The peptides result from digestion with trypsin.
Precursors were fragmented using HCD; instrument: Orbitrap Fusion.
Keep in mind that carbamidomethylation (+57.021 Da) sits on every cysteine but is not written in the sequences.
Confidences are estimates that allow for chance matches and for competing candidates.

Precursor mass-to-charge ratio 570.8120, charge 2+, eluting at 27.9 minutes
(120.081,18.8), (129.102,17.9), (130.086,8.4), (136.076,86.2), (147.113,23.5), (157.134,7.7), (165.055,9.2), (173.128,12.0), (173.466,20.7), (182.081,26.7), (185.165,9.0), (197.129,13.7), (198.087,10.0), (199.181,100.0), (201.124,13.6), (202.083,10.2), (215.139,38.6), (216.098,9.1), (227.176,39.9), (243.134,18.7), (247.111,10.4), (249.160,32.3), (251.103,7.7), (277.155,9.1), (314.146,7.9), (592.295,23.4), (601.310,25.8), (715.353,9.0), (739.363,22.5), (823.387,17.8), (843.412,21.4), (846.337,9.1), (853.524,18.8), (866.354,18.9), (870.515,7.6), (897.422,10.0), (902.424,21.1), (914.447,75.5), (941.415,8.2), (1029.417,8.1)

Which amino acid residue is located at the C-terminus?
It is lysine (K).

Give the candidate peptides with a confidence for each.
IIAGANPWNGK, 0.99

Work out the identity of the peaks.
y1 (147.113), y5 (601.310), y6 (715.353), y8 (843.412), y9 (914.447), b2 (227.176), y1-H2O (129.102), y1-NH3 (130.086), y9-NH3 (897.422), a2 (199.181), int. AGAN (314.146)